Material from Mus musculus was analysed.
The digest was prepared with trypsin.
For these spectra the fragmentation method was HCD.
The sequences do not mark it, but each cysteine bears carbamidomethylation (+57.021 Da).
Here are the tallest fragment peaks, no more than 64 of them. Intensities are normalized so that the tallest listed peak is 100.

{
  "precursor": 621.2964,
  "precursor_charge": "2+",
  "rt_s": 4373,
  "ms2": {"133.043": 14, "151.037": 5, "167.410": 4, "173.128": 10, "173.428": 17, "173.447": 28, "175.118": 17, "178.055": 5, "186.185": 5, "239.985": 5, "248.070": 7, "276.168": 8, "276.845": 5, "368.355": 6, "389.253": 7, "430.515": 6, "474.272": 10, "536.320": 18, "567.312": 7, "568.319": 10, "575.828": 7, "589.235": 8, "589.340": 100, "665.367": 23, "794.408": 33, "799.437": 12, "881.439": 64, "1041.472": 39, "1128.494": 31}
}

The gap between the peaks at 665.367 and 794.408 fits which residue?
Peak-to-peak difference 129.041; matches glutamate (E), residue mass 129.043.

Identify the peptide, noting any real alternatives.
- LSCSEEFLTR, 0.99

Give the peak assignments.
* 881.44 = y7
* 1041.47 = y8
* 794.41 = y6
* 1128.49 = y9
* 665.37 = y5
* 536.32 = y4
* 175.12 = y1
* 133.04 = immonium C(cam)
* 173.13 = a2
* 276.17 = y2
* 248.07 = internal-SC
* 389.25 = y3

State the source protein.
CDIP transferase, opposite strand (Cdiptos, A0A1D5RM53), residues 29 to 38.

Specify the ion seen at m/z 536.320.
What appears at m/z 536.320 is y4, namely the last 4 residues (FLTR), charge 1+.

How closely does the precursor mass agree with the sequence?
The deviation from the calculated m/z of 621.2952 is +2.0 ppm.

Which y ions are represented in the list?
y1, y2, y3, y4, y5, y6, y7, y8 and y9.